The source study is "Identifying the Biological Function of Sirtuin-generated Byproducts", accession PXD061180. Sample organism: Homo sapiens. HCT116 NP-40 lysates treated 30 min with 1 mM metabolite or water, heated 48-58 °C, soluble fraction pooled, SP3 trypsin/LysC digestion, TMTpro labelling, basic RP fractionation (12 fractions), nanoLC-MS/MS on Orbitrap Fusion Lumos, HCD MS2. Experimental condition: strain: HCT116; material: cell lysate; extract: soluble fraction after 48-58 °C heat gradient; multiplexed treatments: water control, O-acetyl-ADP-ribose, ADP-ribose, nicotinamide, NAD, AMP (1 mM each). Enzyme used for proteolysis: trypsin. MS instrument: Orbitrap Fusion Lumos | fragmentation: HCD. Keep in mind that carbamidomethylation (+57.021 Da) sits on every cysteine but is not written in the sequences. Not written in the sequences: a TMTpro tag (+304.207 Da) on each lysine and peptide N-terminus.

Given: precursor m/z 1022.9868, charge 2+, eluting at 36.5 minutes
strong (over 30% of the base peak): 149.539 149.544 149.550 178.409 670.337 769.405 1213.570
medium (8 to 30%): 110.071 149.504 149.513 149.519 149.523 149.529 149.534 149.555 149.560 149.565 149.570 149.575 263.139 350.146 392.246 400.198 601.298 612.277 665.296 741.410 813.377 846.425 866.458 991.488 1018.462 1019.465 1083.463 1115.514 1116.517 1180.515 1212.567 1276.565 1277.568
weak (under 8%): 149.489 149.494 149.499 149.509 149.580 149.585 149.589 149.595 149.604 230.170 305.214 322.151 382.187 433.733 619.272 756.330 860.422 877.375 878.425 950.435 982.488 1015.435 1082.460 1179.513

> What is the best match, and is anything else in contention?
- SYDVPPPPM(+15.99)EPDHPF	near certain, 98%

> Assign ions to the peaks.
- 110.071: imm(H)
- 263.139: y(2)
- 305.214: whole tag
- 350.146: internal PDH
- 382.187: y(3)-H2O
- 392.246: b(1)
- 400.198: y(3)
- 612.277: y(5)
- 665.296: internal PPPPM(+15.99)E
- 670.337: b(3)
- 741.410: a(4)
- 769.405: b(4)
- 866.458: b(5)
- 1018.462: y(9)-CH4SO
- 1019.465: y(9)-CH4SO iso1
- 1082.460: y(9)
- 1115.514: y(10)-CH4SO
- 1116.517: y(10)-CH4SO iso1
- 1179.513: y(10)
- 1212.567: y(11)-CH4SO
- 1276.565: y(11)
- 1277.568: y(11) iso1

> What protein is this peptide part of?
Probable phosphoglycerate mutase 4 (PGAM4, Q8N0Y7), residues 118 to 132; the same sequence is also encoded elsewhere (other genes: 1).